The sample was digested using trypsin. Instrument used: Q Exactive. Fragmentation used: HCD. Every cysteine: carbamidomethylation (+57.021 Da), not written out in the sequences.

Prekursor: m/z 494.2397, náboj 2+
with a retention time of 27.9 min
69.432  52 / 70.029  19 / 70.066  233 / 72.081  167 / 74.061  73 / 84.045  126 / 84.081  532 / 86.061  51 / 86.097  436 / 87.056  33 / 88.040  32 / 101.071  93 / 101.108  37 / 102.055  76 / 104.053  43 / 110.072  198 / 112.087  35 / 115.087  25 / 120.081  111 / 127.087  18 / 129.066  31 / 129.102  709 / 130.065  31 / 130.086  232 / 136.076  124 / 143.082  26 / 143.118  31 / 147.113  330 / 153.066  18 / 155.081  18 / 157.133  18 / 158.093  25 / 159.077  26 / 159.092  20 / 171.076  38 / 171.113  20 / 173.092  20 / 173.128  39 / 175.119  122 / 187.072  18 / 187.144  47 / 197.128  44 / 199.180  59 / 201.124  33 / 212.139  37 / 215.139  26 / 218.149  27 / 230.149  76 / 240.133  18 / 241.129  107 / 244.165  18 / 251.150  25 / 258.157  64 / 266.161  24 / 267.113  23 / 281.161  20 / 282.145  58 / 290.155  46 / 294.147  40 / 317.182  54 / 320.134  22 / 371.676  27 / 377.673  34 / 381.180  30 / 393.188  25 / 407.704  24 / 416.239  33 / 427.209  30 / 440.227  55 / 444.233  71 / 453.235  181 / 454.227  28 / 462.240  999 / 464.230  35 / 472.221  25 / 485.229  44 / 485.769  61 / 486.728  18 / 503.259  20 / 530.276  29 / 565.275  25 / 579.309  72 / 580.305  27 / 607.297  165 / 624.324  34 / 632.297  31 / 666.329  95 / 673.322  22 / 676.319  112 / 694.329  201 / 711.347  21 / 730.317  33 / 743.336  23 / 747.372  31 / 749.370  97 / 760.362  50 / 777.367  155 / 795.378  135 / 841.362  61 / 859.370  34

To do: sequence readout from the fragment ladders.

Converting the precursor at m/z 494.2397 (2+) to neutral mass gives 986.465 Da.

y ions in order from the C-terminus, measured from water plus a proton (19.018):
y1 147.113: +128.095 = K
y2 294.147: +147.034 = M(+15.99)
y3 381.180: +87.033 = S
y5 730.317: +349.137 = a gap, perhaps W + Y
What is left from the last y ion to MH+: 257.16 = a gap, perhaps E + K, or R + T

b series, N-terminal end first, starting from the mass of a proton (1.007):
b2 258.157: +257.150 = a gap, perhaps E + K, or R + T
b3 444.233: +186.076 = W
b4 607.297: +163.064 = Y
b5 694.329: +87.032 = S
b6 841.362: +147.033 = M(+15.99)
The last b ion falls 128.10 short of MH+ minus water, which corresponds to K

The steps fix [257.150 Da]WYSM(+15.99)K, where a mass stands for residues that they leave open.

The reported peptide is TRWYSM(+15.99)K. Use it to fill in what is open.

257.150 Da is TR, whose residues add up to 257.149.
The whole peptide comes to 986.464 Da, against 986.465 measured.

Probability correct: 0.99
Assigned peaks: 74.061 is a1, 84.081 is immonium K-NH3, 101.108 is immonium K, 104.053 is immonium M, 112.087 is immonium R-NH3, 129.102 is y1-H2O, 130.086 is y1-NH3, 136.076 is immonium Y, 147.113 is y1, 159.092 is immonium W, 230.149 is y2-CH4SO, 241.129 is b2-NH3, 258.157 is b2, 294.147 is y2, 317.182 is y3-CH4SO, 381.180 is y3, 416.239 is a3, 427.209 is b3-NH3, 444.233 is b3, 462.240 is precursor-CH4SO++, 485.229 is precursor-H2O++, 607.297 is b4, 676.319 is b5-H2O, 694.329 is b5, 730.317 is y5, 777.367 is b6-CH4SO, 841.362 is b6